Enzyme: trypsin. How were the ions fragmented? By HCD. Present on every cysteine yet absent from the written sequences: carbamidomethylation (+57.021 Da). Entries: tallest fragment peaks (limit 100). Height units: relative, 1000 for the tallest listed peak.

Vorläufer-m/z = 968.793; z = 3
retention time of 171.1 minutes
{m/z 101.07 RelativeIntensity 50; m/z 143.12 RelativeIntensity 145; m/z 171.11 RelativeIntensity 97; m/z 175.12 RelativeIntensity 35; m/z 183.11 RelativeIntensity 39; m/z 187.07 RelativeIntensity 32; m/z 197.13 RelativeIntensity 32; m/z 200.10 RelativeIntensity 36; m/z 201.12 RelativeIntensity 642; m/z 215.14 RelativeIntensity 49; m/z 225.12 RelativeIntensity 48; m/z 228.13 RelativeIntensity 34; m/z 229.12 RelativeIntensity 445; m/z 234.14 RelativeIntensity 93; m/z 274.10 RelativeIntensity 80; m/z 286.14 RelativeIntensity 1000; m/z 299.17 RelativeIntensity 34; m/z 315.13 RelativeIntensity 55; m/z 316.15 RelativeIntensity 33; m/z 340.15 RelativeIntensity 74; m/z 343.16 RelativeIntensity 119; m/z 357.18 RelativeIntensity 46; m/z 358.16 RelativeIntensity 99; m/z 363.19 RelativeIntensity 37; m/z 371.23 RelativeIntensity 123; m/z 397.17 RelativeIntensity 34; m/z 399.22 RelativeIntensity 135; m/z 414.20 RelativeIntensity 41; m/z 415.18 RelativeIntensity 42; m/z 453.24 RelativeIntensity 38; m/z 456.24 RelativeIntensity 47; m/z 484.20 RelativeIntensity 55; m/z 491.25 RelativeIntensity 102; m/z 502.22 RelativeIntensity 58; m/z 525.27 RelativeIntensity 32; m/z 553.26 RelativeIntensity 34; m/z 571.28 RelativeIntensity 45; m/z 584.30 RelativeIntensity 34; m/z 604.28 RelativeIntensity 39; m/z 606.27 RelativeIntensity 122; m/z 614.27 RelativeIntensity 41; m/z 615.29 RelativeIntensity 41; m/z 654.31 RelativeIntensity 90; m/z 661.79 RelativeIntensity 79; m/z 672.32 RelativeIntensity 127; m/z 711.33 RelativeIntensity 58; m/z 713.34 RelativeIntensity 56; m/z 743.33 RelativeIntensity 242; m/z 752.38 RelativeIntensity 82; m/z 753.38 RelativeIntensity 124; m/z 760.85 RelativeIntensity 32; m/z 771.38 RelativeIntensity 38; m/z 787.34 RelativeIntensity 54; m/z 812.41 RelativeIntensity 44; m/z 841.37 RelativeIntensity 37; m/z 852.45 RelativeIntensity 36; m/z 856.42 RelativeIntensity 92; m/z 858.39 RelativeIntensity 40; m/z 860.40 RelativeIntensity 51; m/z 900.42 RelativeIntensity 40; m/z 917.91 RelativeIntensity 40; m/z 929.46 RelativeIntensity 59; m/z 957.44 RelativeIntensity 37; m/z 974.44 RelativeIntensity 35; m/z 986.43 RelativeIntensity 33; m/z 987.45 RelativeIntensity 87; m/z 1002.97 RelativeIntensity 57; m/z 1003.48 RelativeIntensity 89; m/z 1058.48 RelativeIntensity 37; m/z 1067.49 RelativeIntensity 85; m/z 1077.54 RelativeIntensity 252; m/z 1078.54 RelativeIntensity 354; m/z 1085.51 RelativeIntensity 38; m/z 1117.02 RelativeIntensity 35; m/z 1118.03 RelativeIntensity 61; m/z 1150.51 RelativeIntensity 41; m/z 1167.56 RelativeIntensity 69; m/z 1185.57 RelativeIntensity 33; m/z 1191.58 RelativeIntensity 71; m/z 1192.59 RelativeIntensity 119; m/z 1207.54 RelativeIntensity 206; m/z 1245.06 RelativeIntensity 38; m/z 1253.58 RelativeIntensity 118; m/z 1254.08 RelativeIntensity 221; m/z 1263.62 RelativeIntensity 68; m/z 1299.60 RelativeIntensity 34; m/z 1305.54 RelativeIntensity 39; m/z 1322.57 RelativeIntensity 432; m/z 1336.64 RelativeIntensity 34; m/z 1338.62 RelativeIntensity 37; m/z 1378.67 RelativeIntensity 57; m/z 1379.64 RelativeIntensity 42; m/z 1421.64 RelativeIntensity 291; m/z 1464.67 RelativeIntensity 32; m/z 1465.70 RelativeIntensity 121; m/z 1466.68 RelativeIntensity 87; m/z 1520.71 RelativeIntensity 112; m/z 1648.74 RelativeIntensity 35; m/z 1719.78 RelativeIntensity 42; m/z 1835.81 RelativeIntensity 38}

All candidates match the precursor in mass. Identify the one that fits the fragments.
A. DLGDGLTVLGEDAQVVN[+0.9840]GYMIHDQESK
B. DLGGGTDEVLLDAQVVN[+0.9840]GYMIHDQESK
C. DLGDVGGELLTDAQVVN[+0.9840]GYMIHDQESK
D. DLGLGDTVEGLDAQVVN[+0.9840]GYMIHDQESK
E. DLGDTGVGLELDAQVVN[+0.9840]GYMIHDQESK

Answer: D, DLGLGDTVEGLDAQVVN[+0.9840]GYMIHDQESK.

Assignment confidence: near certain
Assigned peaks:
286.14: b3+
201.12: a2+
229.12: b2+
1322.57: y11+
1421.64: y12+
743.33: y6+
1254.08: y23++ isotope
1207.54: y10+
143.12: int. LG-CO
399.22: b4+
672.32: b7+
753.38: b8-H2O+
371.23: a4+
606.27: y5+
1465.70: b15-H2O+
343.16: int. GLGD
1253.58: y23++
1520.71: y13+
491.25: y4+
171.11: int. LG
234.14: y2+
856.42: y7+
654.31: b7-H2O+
1003.48: y18++ isotope
987.45: y8+
1466.68: b15-NH3+
1067.49: y19++
274.10: int. GDT
661.79: y11++
1167.56: y21++
929.46: a10+
711.33: y12++
1002.97: y18++
315.13: int. DAQ
860.40: y15++
101.07: immonium Q
456.24: b5+
357.18: int. GLDA
571.28: b6+
1719.78: y15+
415.18: int. EGLD
1379.64: b26++
414.20: int. DAQV
1150.51: y9+
917.91: y16++
900.42: b9+
604.28: y10++
1305.54: y11-NH3+
1245.06: y23-NH3++
771.38: b8+
1338.62: y25++
957.44: b10+
363.19: y3+
1058.48: y19-H2O++
200.10: int. AQ
1648.74: y14+
1117.02: y20++
974.44: y17++
228.13: int. QV
299.17: int. AQV
553.26: b6-H2O+
316.15: int. DTV
1185.57: b12+
187.07: int. EG
760.85: y13++